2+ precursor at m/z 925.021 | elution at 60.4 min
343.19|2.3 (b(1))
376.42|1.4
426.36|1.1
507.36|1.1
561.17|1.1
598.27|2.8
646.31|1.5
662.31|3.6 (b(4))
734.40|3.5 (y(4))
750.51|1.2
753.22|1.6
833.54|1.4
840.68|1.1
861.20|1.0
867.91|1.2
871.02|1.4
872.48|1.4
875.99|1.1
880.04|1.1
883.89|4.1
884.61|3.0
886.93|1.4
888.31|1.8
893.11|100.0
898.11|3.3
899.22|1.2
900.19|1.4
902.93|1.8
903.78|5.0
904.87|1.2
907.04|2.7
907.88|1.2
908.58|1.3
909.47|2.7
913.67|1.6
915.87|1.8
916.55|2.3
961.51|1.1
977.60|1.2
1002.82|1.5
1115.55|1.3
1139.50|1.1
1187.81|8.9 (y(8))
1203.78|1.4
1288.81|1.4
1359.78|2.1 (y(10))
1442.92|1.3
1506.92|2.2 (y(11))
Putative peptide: [TMT6plex]-IM[Oxidation]ATPEQVGK[Acetyl]MK[TMT6plex] [strong, 90%]
Formula: C75[13C]8H143N17[15N]2O23S2 | Calculated mass: 1848.0255 Da | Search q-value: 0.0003 | Source protein: X-ray repair cross-complementing protein 6 (XRCC6, P12956) | Neutral mass: 1848.027 Da | Order taken from the database: A3-T4, P5-V8, G9-K12

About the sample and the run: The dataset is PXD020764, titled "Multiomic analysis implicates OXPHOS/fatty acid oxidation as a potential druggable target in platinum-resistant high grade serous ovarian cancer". Organism: Homo sapiens. Sample conditions: material: cells; health: high grade serous ovarian cancer; extract: acetyl-lysine peptide enrichment (acetylome); multiplexed conditions: cell line pairs (platinum-sensitive and resistant), carboplatin 8 h, 24 h or vehicle, plus bridge channel. The digestion used trypsin. MS/MS on Orbitrap Fusion, fragmentation by CID. MS2 resolution: low (0.5 m/z tolerance).